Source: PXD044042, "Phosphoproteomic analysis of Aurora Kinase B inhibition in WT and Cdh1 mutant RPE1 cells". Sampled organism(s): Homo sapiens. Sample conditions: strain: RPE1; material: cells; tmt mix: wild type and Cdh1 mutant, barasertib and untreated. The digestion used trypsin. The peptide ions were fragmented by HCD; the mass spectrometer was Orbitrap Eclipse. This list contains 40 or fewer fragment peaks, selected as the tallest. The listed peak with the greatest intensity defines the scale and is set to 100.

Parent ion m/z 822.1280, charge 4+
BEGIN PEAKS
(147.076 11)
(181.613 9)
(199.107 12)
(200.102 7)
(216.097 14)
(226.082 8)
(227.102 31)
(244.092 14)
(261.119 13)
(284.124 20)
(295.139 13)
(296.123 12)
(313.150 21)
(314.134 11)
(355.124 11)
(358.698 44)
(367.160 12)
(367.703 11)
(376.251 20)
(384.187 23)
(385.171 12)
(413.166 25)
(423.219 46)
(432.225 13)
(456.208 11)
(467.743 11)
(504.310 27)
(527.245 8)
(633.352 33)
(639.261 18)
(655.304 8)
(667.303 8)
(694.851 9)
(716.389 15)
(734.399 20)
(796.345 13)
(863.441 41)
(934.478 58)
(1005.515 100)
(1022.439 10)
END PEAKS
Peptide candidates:
1. (tmtpro)-AQETEAAPSQAPADEPEPESAAAQSQENQ [90%]
Modified residues: a TMTpro tag on the N-terminus | Molecular formula: C128[13C]7H210N36[15N]2O57 | Calculated monoisotopic mass: 3284.4878 Da | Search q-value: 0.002 | Organism: Homo sapiens
Assigned peaks:
y1: 147.076
int. EP-CO: 199.107
int. QA: 200.102
int. SQ: 216.097
int. EP: 227.102
y2-NH3: 244.092
y2: 261.119
int. PAD: 284.124
int. PSQ-H2O: 295.139
int. PES-H2O: 296.123
int. PSQ: 313.150
int. PES: 314.134
b1: 376.251
int. APSQ: 384.187
int. PESA: 385.171
int. PADE: 413.166
int. PESAA: 456.208
b2: 504.310
int. PESAAA: 527.245
b3: 633.352
int. PADEPE: 639.261
b4-H2O: 716.389
b4: 734.399
b5: 863.441
b6: 934.478
b7: 1005.515